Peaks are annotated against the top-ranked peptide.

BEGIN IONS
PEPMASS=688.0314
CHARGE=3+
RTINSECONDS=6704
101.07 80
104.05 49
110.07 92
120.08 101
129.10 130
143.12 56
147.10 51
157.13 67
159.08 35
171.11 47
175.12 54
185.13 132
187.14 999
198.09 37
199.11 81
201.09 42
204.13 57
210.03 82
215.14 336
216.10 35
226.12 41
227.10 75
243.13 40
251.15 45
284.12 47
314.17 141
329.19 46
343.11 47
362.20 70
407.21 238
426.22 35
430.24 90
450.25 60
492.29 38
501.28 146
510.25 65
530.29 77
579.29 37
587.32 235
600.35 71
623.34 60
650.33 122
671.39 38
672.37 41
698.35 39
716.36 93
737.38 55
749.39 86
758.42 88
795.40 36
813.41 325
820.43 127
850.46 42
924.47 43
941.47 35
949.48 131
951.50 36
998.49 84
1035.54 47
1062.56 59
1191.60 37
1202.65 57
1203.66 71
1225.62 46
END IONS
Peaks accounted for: 204.13 = y(2), 362.20 = y(4), 530.29 = y(6), 716.36 = y(8), 813.41 = y(9), 407.21 = y(9)++, 941.47 = y(11), 998.49 = y(12), 1225.62 = y(14), 924.47 = y(20)++, 215.14 = b(2), 951.50 = b(9), 129.10 = y(1)-H2O, 698.35 = y(8)-H2O, 795.40 = y(9)-H2O, 949.48 = b(21)-H2O++, 187.14 = a(2), 143.12 = int. LG-CO, 157.13 = int. AI-CO, 159.08 = int. GT, 171.11 = int. LG, 185.13 = int. AI, 199.11 = int. PE-CO, 226.12 = int. GAP, 227.10 = int. PE, 251.15 = int. IH, 284.12 = int. PEG, 104.05 = immonium M, 110.07 = immonium H
Shortlist:
* TLMGAIHLNLGGAPEGPAGTGK | tentative
* TLMGALHLNLGGAPEGPAGTGK | tentative
These differ only by I and L, which have the same mass.
Neutral mass: 2061.072 Da
Apparently also in the isolation window: AGSASGTAIGAASTVTIKPTFVSAVATGPR, 4+, precursor 687.38. Ions: 175.12 = y(1), 216.10 = b(3), 329.19 = y(3), 430.24 = y(4), 501.28 = y(5), 600.35 = y(6), 671.39 = y(7), 758.42 = y(8), 1202.65 = y(12)

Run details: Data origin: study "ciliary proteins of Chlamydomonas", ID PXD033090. The material is from Chlamydomonas reinhardtii. For digestion, trypsin was used. The fragmentation method was HCD, and the measurements were made on Q Exactive HF.